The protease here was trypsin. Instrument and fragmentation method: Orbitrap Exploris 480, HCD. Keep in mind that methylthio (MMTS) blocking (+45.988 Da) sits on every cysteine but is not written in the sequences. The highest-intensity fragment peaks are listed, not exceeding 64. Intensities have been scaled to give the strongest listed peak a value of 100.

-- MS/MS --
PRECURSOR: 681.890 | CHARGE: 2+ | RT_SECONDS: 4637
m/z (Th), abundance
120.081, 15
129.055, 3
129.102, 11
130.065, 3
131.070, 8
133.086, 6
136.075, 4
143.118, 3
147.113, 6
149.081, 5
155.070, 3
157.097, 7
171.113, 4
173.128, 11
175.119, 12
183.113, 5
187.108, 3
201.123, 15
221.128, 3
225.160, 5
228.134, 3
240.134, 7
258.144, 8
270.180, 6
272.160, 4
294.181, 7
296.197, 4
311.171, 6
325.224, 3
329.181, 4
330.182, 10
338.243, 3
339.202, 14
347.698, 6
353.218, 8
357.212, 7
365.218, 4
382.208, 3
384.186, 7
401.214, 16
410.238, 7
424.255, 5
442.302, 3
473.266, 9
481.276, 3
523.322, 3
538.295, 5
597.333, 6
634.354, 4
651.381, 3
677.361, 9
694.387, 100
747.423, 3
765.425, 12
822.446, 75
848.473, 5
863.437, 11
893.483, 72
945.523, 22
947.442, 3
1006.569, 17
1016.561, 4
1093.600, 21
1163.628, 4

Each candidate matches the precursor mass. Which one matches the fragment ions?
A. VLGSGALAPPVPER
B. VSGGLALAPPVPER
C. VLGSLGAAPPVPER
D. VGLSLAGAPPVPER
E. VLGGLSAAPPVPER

Choose D, VGLSLAGAPPVPER.

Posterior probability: 0.99
Fragment annotation: 129.10: a2; 143.12: int GL-CO; 157.10: b2; 171.11: int GL; 173.13: int LS-CO; 175.12: y1; 183.11: int LS-H2O; 201.12: int LS; 240.13: int GLS-H2O; 258.14: int GLS; 270.18: b3; 272.16: int SLA; 294.18: int PPV; 329.18: int SLAG; 339.20: b4-H2O; 357.21: b4; 365.22: int APPV; 384.19: y3-NH3; 401.21: y3; 523.32: b6-H2O; 538.30: y11-H2O 2+; 597.33: y5; 651.38: b8-H2O; 677.36: y6-NH3; 694.39: y6; 765.43: y7; 822.45: y8; 893.48: y9; 1006.57: y10; 1093.60: y11